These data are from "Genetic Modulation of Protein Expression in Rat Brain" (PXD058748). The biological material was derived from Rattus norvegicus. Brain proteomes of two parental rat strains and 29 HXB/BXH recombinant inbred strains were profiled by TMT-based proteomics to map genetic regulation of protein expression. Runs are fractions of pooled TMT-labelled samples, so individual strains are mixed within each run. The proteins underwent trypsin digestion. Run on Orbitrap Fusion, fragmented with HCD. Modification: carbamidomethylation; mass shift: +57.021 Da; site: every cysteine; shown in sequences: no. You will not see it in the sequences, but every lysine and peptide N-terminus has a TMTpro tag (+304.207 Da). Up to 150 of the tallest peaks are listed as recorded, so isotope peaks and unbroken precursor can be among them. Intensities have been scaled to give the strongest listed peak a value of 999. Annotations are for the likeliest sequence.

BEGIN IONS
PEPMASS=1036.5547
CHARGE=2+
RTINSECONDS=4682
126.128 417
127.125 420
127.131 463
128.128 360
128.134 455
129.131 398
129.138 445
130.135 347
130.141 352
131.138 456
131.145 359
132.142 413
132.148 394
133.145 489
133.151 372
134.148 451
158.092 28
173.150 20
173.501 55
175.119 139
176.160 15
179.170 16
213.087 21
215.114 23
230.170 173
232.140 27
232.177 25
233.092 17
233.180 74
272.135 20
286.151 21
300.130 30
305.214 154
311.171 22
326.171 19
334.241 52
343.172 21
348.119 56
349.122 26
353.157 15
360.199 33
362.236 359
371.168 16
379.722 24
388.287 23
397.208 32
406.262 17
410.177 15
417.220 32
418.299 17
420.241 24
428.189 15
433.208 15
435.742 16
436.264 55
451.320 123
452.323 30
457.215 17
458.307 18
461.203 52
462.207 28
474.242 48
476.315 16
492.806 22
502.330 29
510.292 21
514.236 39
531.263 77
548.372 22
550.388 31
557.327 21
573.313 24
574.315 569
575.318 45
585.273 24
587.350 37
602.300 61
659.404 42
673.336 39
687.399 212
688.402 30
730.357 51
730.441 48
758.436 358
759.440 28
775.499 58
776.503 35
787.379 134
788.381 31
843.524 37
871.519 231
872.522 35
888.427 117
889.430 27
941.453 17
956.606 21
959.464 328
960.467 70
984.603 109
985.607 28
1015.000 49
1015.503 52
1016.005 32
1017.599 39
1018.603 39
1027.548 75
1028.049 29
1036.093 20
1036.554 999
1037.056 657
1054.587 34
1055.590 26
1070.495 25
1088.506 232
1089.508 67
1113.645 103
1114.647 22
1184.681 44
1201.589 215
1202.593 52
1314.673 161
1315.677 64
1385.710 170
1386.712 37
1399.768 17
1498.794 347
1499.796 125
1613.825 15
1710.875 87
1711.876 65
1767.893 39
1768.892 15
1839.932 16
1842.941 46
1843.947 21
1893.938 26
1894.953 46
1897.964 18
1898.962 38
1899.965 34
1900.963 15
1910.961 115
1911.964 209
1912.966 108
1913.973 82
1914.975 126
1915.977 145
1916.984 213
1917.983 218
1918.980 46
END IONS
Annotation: 175.119 (y1) | 232.140 (y2) | 360.199 (y4) | 417.220 (y5) | 474.242 (y6) | 531.263 (y7) | 602.300 (y8) | 673.336 (y9) | 730.357 (y10) | 787.379 (y11) | 888.427 (y12) | 959.464 (y13) | 1088.506 (y14) | 1201.589 (y15) | 1314.673 (y16) | 1385.710 (y17) | 1498.794 (y18) | 1613.825 (y19) | 1710.875 (y20) | 362.236 (b1) | 574.315 (b3) | 687.399 (b4) | 758.436 (b5) | 871.519 (b6) | 984.603 (b7) | 1113.645 (b8) | 1184.681 (b9) | 1399.768 (b12) | 158.092 (y1-NH3) | 215.114 (y2-NH3) | 286.151 (y3-NH3) | 343.172 (y4-NH3) | 457.215 (y6-NH3) | 514.236 (y7-NH3) | 585.273 (y8-NH3) | 941.453 (y13-H2O) | 1070.495 (y14-H2O) | 334.241 (a1) | 659.404 (a4) | 730.441 (a5) | 843.524 (a6) | 956.606 (a7) | 1027.548 (precursor-H2O++) | 1036.554 (precursor++) | 213.087 (int PD) | 326.171 (int PDL) | 397.208 (int PDLA) | 510.292 (int PDLAL) | 305.214 (intact tag) | 126.128 (reporter) | 127.125 (reporter) | 127.131 (reporter) | 128.128 (reporter) | 128.134 (reporter) | 129.131 (reporter) | 129.138 (reporter) | 130.135 (reporter) | 130.141 (reporter) | 131.138 (reporter) | 131.145 (reporter) | 132.142 (reporter) | 132.148 (reporter) | 133.145 (reporter) | 133.151 (reporter) | 134.148 (reporter) | 575.318 (b3 isotope) | 688.402 (b4 isotope) | 759.440 (b5 isotope) | 788.381 (y11 isotope) | 872.522 (b6 isotope) | 889.430 (y12 isotope) | 960.467 (y13 isotope) | 985.607 (b7 isotope) | 1028.049 (precursor-H2O++ isotope) | 1037.056 (precursor++ isotope) | 1089.508 (y14 isotope) | 1114.647 (b8 isotope) | 1202.593 (y15 isotope) | 1315.677 (y16 isotope) | 1386.712 (y17 isotope) | 1499.796 (y18 isotope) | 1711.876 (y20 isotope)
Best match: GPDLALLEATGGAAGGGGAGR
Posterior probability: 99%
Modifications: only the fixed ones | Monoisotopic mass: 2071.0983 Da | Mass error: -1.7 ppm | Intensity explained: 81% | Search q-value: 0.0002 | Taxon: Rattus norvegicus | Precursor neutral mass: 2071.095 Da | Stretches of unproven order: G18-A19